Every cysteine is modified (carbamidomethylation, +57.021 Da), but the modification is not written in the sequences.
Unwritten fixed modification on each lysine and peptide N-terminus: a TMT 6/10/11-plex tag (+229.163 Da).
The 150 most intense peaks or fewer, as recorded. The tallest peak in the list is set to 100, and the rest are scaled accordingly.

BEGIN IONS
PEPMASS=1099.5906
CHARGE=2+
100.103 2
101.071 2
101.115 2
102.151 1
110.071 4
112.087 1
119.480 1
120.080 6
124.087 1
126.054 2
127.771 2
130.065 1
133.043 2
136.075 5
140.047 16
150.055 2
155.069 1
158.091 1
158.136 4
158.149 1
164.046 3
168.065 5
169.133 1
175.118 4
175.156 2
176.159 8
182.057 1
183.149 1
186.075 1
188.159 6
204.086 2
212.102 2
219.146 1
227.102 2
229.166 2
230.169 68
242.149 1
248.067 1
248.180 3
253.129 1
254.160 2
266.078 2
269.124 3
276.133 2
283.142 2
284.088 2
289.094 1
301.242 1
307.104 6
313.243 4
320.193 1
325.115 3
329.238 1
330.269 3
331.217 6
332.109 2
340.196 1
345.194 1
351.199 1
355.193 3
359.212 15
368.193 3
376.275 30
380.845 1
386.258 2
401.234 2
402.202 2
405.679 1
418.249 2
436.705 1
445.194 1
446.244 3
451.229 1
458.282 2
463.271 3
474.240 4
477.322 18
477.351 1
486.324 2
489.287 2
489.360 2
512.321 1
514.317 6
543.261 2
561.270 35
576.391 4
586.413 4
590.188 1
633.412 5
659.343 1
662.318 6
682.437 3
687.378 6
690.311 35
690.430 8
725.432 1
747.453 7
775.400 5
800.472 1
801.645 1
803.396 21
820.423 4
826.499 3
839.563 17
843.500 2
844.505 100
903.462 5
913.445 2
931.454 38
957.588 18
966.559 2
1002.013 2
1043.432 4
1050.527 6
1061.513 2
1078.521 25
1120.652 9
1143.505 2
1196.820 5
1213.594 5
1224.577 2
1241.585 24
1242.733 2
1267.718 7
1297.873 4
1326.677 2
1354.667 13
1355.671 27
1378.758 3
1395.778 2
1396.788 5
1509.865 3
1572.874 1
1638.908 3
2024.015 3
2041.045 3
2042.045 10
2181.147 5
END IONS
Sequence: ESDELQFYLPGGGVTK - 0.99
Formula: C94[13C]8H158N20[15N]2O31; Calculated monoisotopic mass: 2197.1672 Da; Precursor mass error: -0.3 ppm; Share of listed intensity explained: 66%; Observed mass: 2197.167 Da
Fragment matches:
376.275: y1
477.322: y2
576.391: y3
633.412: y4
690.430: y5
747.453: y6
844.505: y7
957.588: y8
1120.652: y9
1267.718: y10
1395.778: y11
359.212: b1
446.244: b2
561.270: b3
690.311: b4
803.396: b5
931.454: b6
1078.521: b7
1241.585: b8
1354.667: b9
826.499: y7-H2O
1378.758: y11-NH3
543.261: b3-H2O
913.445: b6-H2O
331.217: a1
418.249: a2
662.318: a4
775.400: a5
903.462: a6
1050.527: a7
1213.594: a8
1326.677: a9
212.102: internal PGG
242.149: internal LQ
269.124: internal PGGG
276.133: internal QF
332.109: internal SDE
368.193: internal PGGGV
445.194: internal SDEL
101.071: immonium Q
120.080: immonium F
136.075: immonium Y
230.169: intact tag

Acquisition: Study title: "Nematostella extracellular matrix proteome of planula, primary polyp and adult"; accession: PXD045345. Material from Nematostella vectensis was analysed. Sample conditions: material: decellularized mesoglea (extracellular matrix). The protease here was trypsin. The mass spectrometer was Q Exactive.